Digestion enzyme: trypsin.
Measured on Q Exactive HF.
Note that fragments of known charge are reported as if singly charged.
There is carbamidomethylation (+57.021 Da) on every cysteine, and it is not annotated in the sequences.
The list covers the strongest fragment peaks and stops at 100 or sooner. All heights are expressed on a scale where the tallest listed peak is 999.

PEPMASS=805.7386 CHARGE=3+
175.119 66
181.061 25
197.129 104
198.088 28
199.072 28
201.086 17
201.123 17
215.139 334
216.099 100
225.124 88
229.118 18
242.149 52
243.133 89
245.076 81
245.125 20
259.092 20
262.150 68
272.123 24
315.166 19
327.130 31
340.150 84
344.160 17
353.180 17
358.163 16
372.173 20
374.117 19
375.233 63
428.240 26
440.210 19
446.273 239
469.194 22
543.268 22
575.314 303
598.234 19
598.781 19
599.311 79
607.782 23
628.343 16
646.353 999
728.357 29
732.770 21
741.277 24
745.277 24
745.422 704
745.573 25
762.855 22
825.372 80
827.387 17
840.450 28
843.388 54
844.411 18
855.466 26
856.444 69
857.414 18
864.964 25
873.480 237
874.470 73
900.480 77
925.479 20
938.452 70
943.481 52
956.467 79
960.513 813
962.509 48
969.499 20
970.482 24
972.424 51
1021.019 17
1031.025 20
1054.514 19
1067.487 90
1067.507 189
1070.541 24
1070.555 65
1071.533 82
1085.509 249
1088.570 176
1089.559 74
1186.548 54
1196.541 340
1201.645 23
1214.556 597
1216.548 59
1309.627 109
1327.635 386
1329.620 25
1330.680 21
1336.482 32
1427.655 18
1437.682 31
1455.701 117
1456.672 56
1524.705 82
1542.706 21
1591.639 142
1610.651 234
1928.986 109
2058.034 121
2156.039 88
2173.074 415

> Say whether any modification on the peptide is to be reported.
Negative.

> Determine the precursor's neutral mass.
Subtract 1.00728 from the m/z and multiply the result by 3: 2414.194 Da.

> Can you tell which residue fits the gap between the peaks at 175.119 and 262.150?
The difference is 87.031, which corresponds to serine (S), residue mass 87.032.

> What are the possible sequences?
ELDEEARLEELQSQVAEALSR (very strong)

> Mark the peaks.
y1 = 175.119, int(QS-H2O) = 198.088, int(EA) = 201.086, int(LS) = 201.123, a2 = 215.139, int(QS) = 216.099, b2-H2O = 225.124, int(LD) = 229.118, int(LQ) = 242.149, b2 = 243.133, int(DE) = 245.076, y2-NH3 = 245.125, int(EE) = 259.092, y2 = 262.150, int(AEA) = 272.123, y6-NH3 2+ = 315.166, b3-H2O = 340.150, b3 = 358.163, int(LEE) = 372.173, int(DEE) = 374.117, y3 = 375.233, y8-H2O 2+ = 428.240, y4 = 446.273, b4-H2O = 469.194, b9 2+ = 543.268, y5 = 575.314, b5-H2O = 598.234, b10-H2O 2+ = 598.781, b10 2+ = 607.782, y6-H2O = 628.343, y6 = 646.353, b12 2+ = 728.357, y7 = 745.422, b13-H2O 2+ = 762.855, b7-H2O = 825.372, b14-NH3 2+ = 827.387, b7 = 843.388, y8-H2O = 855.466, y8-NH3 = 856.444, y15 2+ = 864.964, y8 = 873.480, y16 2+ = 900.480, b8-H2O = 938.452, y9-NH3 = 943.481, b8 = 956.467, y9 = 960.513, y18-NH3 2+ = 1021.019, b9-H2O = 1067.507, y10-H2O = 1070.555, y10-NH3 = 1071.533, b9 = 1085.509, y10 = 1088.570, b10-H2O = 1196.541, y11 = 1201.645, b10 = 1214.556, b11-H2O = 1309.627, b11 = 1327.635, y12 = 1330.680, b12-H2O = 1437.682, b12 = 1455.701, b13-H2O = 1524.705, b13 = 1542.706, y17 = 1928.986, y18 = 2058.034, y19-NH3 = 2156.039, y19 = 2173.074

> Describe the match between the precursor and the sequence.
The error is +0.6 ppm relative to the theoretical m/z of 805.7381.

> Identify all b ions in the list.
b2, b3, b7, b8, b9, b10, b11, b12 and b13.

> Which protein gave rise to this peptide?
Zn(2)-C6 fungal-type domain-containing protein (BJF96_g10003, A0AA44WCQ4), residues 105 to 125 (not unique: other genes encoding it, 2).